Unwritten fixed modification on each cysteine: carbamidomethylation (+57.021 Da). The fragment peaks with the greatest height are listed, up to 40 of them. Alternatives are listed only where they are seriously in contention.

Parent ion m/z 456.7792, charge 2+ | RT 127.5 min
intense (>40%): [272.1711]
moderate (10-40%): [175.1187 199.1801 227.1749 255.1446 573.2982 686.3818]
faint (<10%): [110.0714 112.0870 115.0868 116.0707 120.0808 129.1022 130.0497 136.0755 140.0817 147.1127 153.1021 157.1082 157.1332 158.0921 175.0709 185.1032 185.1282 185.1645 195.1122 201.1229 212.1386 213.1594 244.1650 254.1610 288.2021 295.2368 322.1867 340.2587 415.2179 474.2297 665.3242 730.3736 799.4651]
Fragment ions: {"R-NH3 immonium": 112.09, "y(1)-H2O": 157.11, "y(1)-NH3": 158.09, "y(1)": 175.12, "int(IV-CO)": 185.16, "a(2)": 199.18, "int(IV)": 213.16, "b(2)": 227.17, "y(2)-H2O": 254.16, "y(2)-NH3": 255.14, "y(2)": 272.17, "b(3)": 340.26, "int(IVSD)": 415.22, "y(4)": 474.23, "y(5)": 573.30, "y(6)": 686.38, "y(7)": 799.47}
Best candidate: LLIVSDPR (confidence 99%)
Theoretical neutral mass: 911.5440 Da | Mass error: -0.2 ppm | Neutral mass: 911.544 Da | Stretches of unproven order: S5-D6

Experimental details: Sample from Brugia malayi. Recorded for this sample: material: whole worms; time: adult male; treatment: PNGase F deglycosylation in 18O water; extract: total tryptic peptides (no enrichment). Digested with trypsin. Instrument = Q Exactive.